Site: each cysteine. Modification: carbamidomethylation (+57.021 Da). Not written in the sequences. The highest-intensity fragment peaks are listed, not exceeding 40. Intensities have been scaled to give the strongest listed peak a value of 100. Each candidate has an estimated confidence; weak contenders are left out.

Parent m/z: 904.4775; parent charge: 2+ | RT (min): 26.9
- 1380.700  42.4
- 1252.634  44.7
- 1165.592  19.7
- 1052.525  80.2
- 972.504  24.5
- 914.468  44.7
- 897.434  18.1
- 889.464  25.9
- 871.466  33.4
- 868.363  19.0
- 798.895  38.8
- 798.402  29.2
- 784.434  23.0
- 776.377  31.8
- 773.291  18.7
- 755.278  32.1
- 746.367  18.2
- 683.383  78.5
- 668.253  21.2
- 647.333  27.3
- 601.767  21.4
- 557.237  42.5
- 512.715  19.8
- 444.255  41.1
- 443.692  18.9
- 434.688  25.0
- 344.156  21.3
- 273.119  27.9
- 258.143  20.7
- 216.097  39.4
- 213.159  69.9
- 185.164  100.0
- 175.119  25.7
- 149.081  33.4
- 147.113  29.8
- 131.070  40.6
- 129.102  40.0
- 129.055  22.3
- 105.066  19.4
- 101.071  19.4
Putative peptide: LVSQGASIYIENKEEK
Conf.: 99%
Monoisotopic mass: 1806.9363 Da; Precursor error: +2.3 ppm; Share of listed intensity explained: 50%; Source protein: 26S proteasome non-ATPase regulatory subunit 10 (PSMD10, O75832); Residues: 191-206; Protein's organism: Homo sapiens; Observed mass: 1806.940 Da; Residues whose order the peaks leave open: L1-V2, S3-Q4, G5-A6, S7-I8, N12-E15
Labelled peaks: 147.113: y1, 647.333: y5, 776.377: y6, 889.464: y7, 1052.525: y8, 1252.634: y10, 1380.700: y12, 798.402: y14++, 213.159: b2, 129.102: y1-H2O, 258.143: y2-H2O, 746.367: y13-NH3++, 185.164: a2, 216.097: internal SQ, 273.119: internal SQG, 344.156: internal SQGA, 101.071: immonium Q

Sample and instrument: Organism(s): Homo sapiens. Experimental condition: run type: fraction series; strain: MHCC97H; material: cells; health: hepatocellular carcinoma; method: Q Exactive, data-dependent LC-MS/MS. For these spectra the fragmentation method was HCD.